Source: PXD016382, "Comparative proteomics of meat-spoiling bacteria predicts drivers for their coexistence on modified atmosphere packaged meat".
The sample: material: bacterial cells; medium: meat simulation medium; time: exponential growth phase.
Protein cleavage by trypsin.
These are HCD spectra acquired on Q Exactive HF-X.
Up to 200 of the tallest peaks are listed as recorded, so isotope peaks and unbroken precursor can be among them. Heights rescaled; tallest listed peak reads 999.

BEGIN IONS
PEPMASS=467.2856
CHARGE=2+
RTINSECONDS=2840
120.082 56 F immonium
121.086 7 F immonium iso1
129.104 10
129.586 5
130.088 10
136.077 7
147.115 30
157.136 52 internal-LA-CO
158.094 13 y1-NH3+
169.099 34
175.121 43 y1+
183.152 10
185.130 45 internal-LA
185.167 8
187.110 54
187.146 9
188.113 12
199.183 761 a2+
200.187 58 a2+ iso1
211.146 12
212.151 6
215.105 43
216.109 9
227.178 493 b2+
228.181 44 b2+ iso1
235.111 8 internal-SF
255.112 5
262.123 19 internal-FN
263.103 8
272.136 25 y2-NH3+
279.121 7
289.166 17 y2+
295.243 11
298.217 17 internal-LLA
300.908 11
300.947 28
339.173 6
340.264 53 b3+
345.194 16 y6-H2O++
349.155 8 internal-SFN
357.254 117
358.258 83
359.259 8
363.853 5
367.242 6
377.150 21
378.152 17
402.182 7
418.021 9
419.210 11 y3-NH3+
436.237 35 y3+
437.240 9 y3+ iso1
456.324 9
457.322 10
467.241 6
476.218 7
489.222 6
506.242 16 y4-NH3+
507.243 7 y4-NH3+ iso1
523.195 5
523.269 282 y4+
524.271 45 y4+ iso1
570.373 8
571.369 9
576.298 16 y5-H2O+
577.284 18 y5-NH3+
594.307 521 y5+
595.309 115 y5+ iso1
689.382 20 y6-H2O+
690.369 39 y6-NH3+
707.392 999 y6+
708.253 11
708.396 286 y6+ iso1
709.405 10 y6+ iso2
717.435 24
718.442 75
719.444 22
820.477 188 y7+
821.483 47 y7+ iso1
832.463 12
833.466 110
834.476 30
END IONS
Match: ILLASFNR - confident
Modifications: none
Matched intensity: 82%
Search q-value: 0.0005
Organism: Leuconostoc gasicomitatum
Stretches of unproven order: none
Apparently also in the isolation window: VDFNVPIK (2+, m/z 466.27): y1+ 147.115, b2+ 215.105, y3+ 357.254, y4+ 456.324, b4+ 476.218, y6+ 717.435, y7+ 832.463